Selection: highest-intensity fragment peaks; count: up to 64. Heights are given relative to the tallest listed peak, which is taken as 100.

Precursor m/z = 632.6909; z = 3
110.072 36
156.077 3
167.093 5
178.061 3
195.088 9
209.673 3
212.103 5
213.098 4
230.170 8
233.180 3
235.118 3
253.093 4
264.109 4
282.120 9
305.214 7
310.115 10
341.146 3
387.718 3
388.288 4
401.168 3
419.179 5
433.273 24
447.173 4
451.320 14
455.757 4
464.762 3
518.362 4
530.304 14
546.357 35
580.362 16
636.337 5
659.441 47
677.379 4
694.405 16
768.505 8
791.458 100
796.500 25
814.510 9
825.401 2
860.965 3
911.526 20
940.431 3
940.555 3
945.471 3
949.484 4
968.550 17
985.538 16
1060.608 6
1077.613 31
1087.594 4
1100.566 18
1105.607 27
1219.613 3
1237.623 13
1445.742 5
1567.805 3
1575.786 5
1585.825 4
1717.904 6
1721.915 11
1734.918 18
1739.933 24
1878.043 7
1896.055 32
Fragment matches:
mz,ion
451.320,y1 +K[TMTpro]
580.362,y2 +E
694.405,y3 +N
791.458,y4 +P
464.762,y5++ +H
985.538,y6 +G
1100.566,y7 +N[Deamidated]
1237.623,y8 +H
433.273,b1 +[TMTpro]-Q
546.357,b2 +L
659.441,b3 +I
796.500,b4 +H
911.526,b5 +N[Deamidated]
968.550,b6 +G
1105.607,b7 +H
1445.742,b10 +PNE
677.379,y3-NH3
387.718,y4-NH3++
455.757,y5-H2O++
1219.613,y8-H2O
1087.594,b7-H2O
518.362,a2
768.505,a4
940.555,a6
1077.613,a7
1896.055,parent
167.093,GH-CO internal
195.088,GH internal
212.103,PN internal
235.118,HP internal
253.093,HN[Deamidated] internal
310.115,HN[Deamidated]G internal
341.146,PNE internal
447.173,HN[Deamidated]GH internal
110.072,immonium H
305.214,intact tag
Interpretation: [TMTpro]-QLIHN[Deamidated]GHPNEK[TMTpro]
Match probability: 0.99
Also possible: nothing close
Modifications: a TMTpro tag on the N-terminus, deamidation on N5 and a TMTpro tag on K11
Chemical formula: C71[13C]14H136N20[15N]4O24
Theoretical neutral mass: 1895.0510 Da
Mass error: -0.1 ppm
Intensity explained: 77%
Cleavages seen: 10 of 10
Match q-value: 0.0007
Source protein: Spectrin beta chain (LOC103066834, A0A9F2N7W4)
Observed mass: 1895.051 Da

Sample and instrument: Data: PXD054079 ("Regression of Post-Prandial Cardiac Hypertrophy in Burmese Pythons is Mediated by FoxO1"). The sample under study is from Python bivittatus. The digesting enzyme was trypsin. Instrument for these spectra: Q Exactive HF-X. Processing: isotope clusters collapsed and converted to charge 1; other peaks left as measured.